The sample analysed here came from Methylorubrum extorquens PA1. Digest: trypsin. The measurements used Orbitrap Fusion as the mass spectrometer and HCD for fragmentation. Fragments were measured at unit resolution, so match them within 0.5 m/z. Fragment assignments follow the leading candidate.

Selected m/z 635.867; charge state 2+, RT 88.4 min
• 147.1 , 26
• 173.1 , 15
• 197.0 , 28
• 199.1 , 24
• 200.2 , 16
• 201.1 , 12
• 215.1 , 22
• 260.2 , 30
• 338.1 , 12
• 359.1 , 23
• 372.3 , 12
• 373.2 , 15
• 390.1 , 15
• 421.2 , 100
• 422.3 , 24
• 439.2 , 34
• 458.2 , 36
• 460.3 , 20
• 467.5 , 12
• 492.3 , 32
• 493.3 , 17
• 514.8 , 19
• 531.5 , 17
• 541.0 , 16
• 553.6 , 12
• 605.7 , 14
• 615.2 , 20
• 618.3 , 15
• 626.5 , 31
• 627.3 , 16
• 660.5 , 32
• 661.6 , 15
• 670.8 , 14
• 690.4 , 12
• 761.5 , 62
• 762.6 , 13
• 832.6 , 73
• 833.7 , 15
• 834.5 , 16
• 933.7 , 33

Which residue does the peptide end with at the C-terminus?
Lysine, symbol K.

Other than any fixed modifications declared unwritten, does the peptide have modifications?
Yes. Modification(s): cyclisation to pyroglutamate on the N-terminus.

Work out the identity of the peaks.
421.2 b4-H2O, 832.6 y8, 761.5 y7, 439.2 b4, 933.7 y9, 492.3 b5-H2O, 660.5 y6, 626.5 precursor-H2O++, 260.2 y2, 197.0 a2, 147.1 y1, 460.3 y4, 531.5 y5, 661.6 y6 13C, 373.2 y3, 833.7 y8 13C, 762.6 y7 13C, 467.5 y9++, 338.1 b3

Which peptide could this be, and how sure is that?
(-17.03)-QILTATEASLIK
Confidence in the match: 99%

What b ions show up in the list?
b3 and b4.

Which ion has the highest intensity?
The ion observed at m/z 421.2 is b4-H2O. It represents the first 4 residues (QILT), charge 1+ after loss of water.

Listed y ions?
y1, y2, y3, y4, y5, y6, y7, y8 and y9.

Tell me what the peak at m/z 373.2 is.
m/z 373.2 = y3; the last 3 residues (LIK), charge 1+.